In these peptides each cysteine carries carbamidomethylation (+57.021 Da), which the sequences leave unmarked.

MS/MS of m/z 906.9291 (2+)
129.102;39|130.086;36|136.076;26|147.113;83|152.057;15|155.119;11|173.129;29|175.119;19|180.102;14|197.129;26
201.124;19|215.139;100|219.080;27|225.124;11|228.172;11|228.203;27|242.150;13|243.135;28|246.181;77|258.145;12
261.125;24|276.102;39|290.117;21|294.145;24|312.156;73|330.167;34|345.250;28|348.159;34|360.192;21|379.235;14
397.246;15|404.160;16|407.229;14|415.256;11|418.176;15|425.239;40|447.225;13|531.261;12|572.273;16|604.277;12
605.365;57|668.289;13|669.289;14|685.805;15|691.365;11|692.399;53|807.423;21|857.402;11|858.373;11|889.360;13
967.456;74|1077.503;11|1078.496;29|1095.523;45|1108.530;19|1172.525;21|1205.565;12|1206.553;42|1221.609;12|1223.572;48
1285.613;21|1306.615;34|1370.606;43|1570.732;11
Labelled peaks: a2 at 215.139, y1 at 147.113, y2 at 246.181, y8 at 967.456, b3-H2O at 312.156, y5 at 605.365, y6 at 692.399, y10 at 1223.572, y9 at 1095.523, y11 at 1370.606, y10-NH3 at 1206.553, b4-H2O at 425.239, y1-H2O at 129.102, internal M(ox)Q at 276.102, y1-NH3 at 130.086, internal SIM(ox) at 348.159, y11-CH4SO at 1306.615, b3 at 330.167, internal IS-CO at 173.129, y9-NH3 at 1078.496, b2 at 243.135, y3 at 345.250, immonium Y at 136.076, internal IM(ox) at 261.125, internal PYV at 360.192, y7 at 807.423, internal IS at 201.124, internal M(ox)QQ at 404.160, b5-H2O at 572.273, y11 2+ at 685.805, internal SPYV at 447.225, y10-H2O at 1205.565, b2-H2O at 225.124, y2-H2O at 228.172, y13 at 1570.732, y9-H2O at 1077.503
Possible peptides:
* EISIM(ox)QQCDSPYVVK (0.99)
Modified residues: oxidation on M5
Precursor error: +0.2 ppm
Matched intensity: 74%
Backbone bonds with an ion: 12 of 14
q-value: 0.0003
Neutral mass: 1811.844 Da
Order not fixed by the main ion series: E1-I2, P11-Y12

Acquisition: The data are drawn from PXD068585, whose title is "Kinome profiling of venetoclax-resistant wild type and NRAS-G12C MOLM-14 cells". Sample: Homo sapiens. Sample details: strain: MOLM-14; material: cells; genotype: NRAS G12C; extract: multiplexed kinase inhibitor bead enrichment. The digest was prepared with trypsin. Data were collected with HCD fragmentation on Q Exactive HF.